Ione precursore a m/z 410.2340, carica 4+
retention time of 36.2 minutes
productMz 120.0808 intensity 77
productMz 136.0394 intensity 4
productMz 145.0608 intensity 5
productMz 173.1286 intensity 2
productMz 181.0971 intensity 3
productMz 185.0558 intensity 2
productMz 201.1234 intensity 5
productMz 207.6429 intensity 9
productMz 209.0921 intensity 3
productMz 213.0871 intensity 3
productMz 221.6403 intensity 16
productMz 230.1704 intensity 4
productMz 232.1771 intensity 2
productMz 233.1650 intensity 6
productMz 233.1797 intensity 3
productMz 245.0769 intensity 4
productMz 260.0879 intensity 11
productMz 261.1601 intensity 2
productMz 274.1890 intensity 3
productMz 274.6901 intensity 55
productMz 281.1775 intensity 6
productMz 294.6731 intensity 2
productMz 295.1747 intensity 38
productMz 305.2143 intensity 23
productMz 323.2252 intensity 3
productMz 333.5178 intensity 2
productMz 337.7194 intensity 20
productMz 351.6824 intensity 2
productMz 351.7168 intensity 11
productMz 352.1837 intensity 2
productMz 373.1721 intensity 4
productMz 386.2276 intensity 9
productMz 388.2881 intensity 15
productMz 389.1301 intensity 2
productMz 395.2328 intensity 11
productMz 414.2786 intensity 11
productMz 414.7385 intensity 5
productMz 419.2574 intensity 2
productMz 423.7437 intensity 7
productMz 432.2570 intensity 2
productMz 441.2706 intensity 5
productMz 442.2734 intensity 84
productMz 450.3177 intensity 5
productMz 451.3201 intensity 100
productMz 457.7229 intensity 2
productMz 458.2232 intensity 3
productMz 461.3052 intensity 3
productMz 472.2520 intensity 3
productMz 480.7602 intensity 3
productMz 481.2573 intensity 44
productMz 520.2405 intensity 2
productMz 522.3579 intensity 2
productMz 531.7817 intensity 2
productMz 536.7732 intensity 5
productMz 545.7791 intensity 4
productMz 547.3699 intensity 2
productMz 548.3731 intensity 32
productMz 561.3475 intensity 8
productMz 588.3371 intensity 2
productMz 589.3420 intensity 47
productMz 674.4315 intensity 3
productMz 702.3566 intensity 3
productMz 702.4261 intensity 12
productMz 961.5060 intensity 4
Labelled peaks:
y1: 451.32
y2: 548.37
y2++: 274.69
b1: 442.27
b1++: 221.64
b2: 589.34
b2++: 295.17
b3: 702.43
b3++: 351.72
b4++: 395.23
b5++: 423.74
b6: 961.51
b6++: 481.26
b7++: 545.78
b4-H2O++: 386.23
b5-H2O++: 414.74
b6-H2O++: 472.25
b7-H2O++: 536.77
a1: 414.28
a2: 561.35
a3: 674.43
int SG: 145.06
int IS-CO: 173.13
int IS: 201.12
int FI-CO: 233.17
int DE: 245.08
int SGD: 260.09
int FI: 261.16
int ISGD: 373.17
int SGDE: 389.13
F immonium: 120.08
intact tag: 305.21
Sequences that fit:
  (tmtpro)-HFISGDEPK(tmtpro) (prob. 99%)
PTMs: a TMTpro tag on the N-terminus and a TMTpro tag on K9
Formula: C62[13C]14H118N14[15N]4O21
Theoretical neutral mass: 1636.9070 Da
Intensity explained: 84%
Protein match: 2',3'-cyclic-nucleotide 3'-phosphodiesterase (Cnp, P16330)
Residues: 224-232
Protein's organism: Mus musculus
Measured neutral mass: 1636.907 Da

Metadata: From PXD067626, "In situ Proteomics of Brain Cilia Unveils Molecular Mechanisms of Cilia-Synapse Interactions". The sample was obtained from Mus musculus. Recorded for this sample: extract: streptavidin-enriched biotinylated proteins; fraction: fraction 5. Peptides were produced with trypsin as the protease. These are HCD spectra.